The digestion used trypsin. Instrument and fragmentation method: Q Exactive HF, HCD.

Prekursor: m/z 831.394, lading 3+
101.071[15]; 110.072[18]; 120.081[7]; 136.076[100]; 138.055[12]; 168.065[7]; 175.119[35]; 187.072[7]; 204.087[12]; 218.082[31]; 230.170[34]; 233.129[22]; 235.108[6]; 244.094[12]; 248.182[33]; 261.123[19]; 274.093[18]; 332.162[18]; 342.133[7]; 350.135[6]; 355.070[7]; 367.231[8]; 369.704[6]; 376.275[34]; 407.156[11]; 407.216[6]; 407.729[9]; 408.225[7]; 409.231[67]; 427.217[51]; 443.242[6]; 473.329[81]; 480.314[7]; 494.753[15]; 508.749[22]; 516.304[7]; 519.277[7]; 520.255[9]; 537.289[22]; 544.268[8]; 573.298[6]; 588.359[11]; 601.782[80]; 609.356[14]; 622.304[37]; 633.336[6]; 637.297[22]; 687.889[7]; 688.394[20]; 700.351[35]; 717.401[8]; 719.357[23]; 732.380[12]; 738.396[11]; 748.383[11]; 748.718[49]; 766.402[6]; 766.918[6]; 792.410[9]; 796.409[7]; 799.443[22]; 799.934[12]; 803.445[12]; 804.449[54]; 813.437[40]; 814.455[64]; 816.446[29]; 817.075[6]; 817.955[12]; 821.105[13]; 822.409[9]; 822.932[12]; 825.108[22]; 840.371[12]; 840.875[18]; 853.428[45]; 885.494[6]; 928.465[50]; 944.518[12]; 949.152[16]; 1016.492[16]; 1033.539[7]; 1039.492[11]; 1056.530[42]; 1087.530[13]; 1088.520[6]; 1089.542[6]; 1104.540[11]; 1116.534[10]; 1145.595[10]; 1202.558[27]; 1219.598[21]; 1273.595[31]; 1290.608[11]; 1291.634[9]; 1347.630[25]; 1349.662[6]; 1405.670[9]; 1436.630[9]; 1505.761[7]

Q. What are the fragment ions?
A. 101.071 -> Imm-Q, 110.072 -> Imm-H, 136.076 -> Imm-Y, 175.119 -> y(1), 187.072 -> internal-AD, 230.170 -> cleaved tag, 235.108 -> internal-YA, 244.094 -> internal-QD, 350.135 -> internal-DYA, 367.231 -> b(1), 369.704 -> b(4)++, 407.156 -> internal-YQD, 409.231 -> y(3), 427.217 -> b(5)++, 480.314 -> b(2), 508.749 -> b(6)++, 519.277 -> y(4)-H2O, 537.289 -> y(4), 544.268 -> b(7)++, 601.782 -> b(8)++, 609.356 -> b(3), 637.297 -> b(9)++, 700.351 -> y(5), 738.396 -> b(4), 796.409 -> y(6)-NH3, 813.437 -> y(6), 840.371 -> b(12)++, 840.875 -> b(12)++ isotope, 853.428 -> b(5), 928.465 -> y(7), 1016.492 -> b(6), 1039.492 -> y(8)-NH3, 1056.530 -> y(8), 1087.530 -> b(7), 1202.558 -> b(8), 1219.598 -> y(9), 1273.595 -> b(9), 1290.608 -> y(10), 1405.670 -> y(11)

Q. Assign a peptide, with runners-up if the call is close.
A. [TMT6plex]-HLEEDYADAYQDLYQPHR 99%

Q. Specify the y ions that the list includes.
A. y1, y3, y4, y5, y6, y7, y8, y9, y10 and y11.

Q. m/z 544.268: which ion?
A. The ion b(7)++ gives the peak at m/z 544.268; it corresponds to the first 7 residues (HLEEDYA), charge 2+.

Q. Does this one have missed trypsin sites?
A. No.

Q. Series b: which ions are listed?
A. b1, b2, b3, b4, b5, b6, b7, b8, b9 and b12.